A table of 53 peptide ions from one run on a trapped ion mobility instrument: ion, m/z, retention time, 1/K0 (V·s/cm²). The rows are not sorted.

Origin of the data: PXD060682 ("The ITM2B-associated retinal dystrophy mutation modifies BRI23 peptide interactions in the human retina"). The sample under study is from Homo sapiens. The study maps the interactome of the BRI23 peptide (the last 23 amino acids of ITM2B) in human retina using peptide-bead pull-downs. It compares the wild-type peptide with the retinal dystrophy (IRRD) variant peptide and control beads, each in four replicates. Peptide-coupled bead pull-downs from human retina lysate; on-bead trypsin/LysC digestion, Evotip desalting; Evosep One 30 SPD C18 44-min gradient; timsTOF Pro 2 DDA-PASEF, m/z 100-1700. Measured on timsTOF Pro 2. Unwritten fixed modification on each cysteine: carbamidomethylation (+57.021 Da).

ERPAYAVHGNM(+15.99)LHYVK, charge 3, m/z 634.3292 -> 1/K0 0.949, RT 17.7 min
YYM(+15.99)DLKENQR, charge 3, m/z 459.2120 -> 1/K0 0.769, RT 14.9 min
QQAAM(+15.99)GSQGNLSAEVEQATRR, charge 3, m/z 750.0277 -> 1/K0 1.014, RT 21.4 min
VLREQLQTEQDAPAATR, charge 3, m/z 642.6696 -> 1/K0 0.862, RT 13.2 min
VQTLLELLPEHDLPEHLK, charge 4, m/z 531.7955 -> 1/K0 0.830, RT 38.2 min
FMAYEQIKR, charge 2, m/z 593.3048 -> 1/K0 0.940, RT 16.4 min
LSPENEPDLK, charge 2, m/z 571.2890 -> 1/K0 0.877, RT 13.5 min
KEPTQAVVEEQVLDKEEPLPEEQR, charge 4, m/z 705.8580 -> 1/K0 0.935, RT 26.4 min
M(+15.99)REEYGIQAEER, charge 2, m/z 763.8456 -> 1/K0 1.027, RT 12.6 min
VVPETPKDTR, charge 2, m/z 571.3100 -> 1/K0 0.900, RT 7.3 min
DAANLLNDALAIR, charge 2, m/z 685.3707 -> 1/K0 0.974, RT 40.1 min
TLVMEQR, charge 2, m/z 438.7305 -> 1/K0 0.798, RT 11.6 min
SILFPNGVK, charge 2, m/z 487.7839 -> 1/K0 0.822, RT 27.4 min
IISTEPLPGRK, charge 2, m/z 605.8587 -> 1/K0 0.933, RT 13.5 min
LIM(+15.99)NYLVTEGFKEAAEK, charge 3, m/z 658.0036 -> 1/K0 0.932, RT 38.3 min
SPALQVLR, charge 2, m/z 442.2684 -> 1/K0 0.794, RT 20.5 min
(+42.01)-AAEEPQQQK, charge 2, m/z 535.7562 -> 1/K0 0.832, RT 7.1 min
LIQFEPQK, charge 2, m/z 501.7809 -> 1/K0 0.853, RT 20.4 min
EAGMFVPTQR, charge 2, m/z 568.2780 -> 1/K0 0.886, RT 19.7 min
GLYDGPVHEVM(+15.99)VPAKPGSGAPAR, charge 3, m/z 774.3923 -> 1/K0 1.011, RT 24.0 min
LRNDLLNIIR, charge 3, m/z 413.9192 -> 1/K0 0.762, RT 32.5 min
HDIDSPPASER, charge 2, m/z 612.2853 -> 1/K0 0.895, RT 7.1 min
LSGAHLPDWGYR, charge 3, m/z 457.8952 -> 1/K0 0.756, RT 26.2 min
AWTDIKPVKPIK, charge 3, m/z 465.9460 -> 1/K0 0.790, RT 19.4 min
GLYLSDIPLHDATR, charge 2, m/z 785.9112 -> 1/K0 1.103, RT 31.4 min
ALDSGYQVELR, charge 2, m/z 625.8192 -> 1/K0 0.929, RT 22.6 min
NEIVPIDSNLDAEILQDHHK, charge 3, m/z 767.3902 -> 1/K0 1.017, RT 32.7 min
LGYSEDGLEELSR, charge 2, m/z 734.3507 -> 1/K0 0.993, RT 27.6 min
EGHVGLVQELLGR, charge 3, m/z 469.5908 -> 1/K0 0.780, RT 35.0 min
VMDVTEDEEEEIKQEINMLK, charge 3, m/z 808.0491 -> 1/K0 1.048, RT 39.7 min
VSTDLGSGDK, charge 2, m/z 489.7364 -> 1/K0 0.791, RT 7.9 min
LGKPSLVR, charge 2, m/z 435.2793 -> 1/K0 0.811, RT 10.4 min
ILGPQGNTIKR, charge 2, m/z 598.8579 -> 1/K0 0.933, RT 11.0 min
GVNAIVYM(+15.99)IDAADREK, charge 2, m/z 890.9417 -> 1/K0 1.154, RT 40.2 min
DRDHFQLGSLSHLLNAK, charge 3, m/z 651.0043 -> 1/K0 0.916, RT 33.6 min
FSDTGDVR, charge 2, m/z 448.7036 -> 1/K0 0.767, RT 8.5 min
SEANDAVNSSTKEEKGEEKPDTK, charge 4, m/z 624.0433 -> 1/K0 0.882, RT 6.3 min
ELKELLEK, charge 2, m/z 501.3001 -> 1/K0 0.851, RT 17.0 min
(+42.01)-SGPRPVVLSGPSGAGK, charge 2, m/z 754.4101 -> 1/K0 1.029, RT 19.6 min
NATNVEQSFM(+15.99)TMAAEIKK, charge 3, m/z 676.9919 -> 1/K0 0.910, RT 38.7 min
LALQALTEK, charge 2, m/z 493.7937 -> 1/K0 0.855, RT 25.2 min
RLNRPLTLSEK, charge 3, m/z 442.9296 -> 1/K0 0.795, RT 11.1 min
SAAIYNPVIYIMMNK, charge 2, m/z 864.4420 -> 1/K0 1.116, RT 42.4 min
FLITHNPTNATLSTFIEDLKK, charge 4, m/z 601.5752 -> 1/K0 0.875, RT 40.3 min
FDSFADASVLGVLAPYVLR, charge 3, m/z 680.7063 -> 1/K0 1.021, RT 42.4 min
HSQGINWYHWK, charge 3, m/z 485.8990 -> 1/K0 0.799, RT 23.0 min
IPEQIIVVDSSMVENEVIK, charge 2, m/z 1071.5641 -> 1/K0 1.231, RT 41.1 min
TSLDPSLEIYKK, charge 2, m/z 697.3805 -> 1/K0 1.009, RT 22.8 min
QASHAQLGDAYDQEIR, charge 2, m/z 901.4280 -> 1/K0 1.103, RT 15.9 min
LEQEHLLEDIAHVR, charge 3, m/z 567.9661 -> 1/K0 0.861, RT 31.1 min
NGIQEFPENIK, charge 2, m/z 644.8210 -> 1/K0 0.939, RT 27.4 min
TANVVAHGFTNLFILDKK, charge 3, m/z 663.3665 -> 1/K0 0.948, RT 35.0 min
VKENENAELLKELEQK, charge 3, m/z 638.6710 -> 1/K0 0.922, RT 26.2 min